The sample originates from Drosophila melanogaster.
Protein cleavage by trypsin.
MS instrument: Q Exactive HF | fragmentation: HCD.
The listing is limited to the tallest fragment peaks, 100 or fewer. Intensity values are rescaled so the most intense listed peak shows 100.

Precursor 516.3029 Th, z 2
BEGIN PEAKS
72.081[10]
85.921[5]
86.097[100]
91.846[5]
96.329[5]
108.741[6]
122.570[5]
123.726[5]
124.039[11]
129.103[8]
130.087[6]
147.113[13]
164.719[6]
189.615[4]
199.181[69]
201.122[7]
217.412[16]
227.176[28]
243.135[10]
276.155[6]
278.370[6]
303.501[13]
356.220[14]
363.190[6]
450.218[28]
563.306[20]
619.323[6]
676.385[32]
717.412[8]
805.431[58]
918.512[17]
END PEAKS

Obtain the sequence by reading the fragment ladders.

A precursor at m/z 516.3029 with charge 2+ means a neutral mass of 1030.591 Da.

y fragments, read from the C-terminus, starting with one water and one proton (19.018):
y1 147.113: +128.095 = K
y2 276.155: +129.042 = E
y3 363.190: +87.035 = S
y4 450.218: +87.028 = S
y5 563.306: +113.088 = L/I
y6 676.385: +113.079 = L/I
y7 805.431: +129.046 = E
y8 918.512: +113.081 = L/I
The whole peptide (MH+) lies 113.09 above the last y ion, matching L/I

b ladder, starting at 1.007 for a proton, read from the N-terminus:
b2 227.176: +226.169 = tentatively L/I + L/I
b3 356.220: +129.044 = E

The peptide that matches is LLEIISSEK, with a calculated mass of 1030.591 Da. The ladders do not distinguish L from I.

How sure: 0.99
Fragment assignments:
147.113,y1 +K
276.155,y2 +E
363.190,y3 +S
450.218,y4 +S
563.306,y5 +I
676.385,y6 +I
805.431,y7 +E
918.512,y8 +L
227.176,b2 +LL
356.220,b3 +E
129.103,y1-H2O
130.087,y1-NH3
199.181,a2
201.122,internal-IS
243.135,internal-LE
86.097,immonium L/I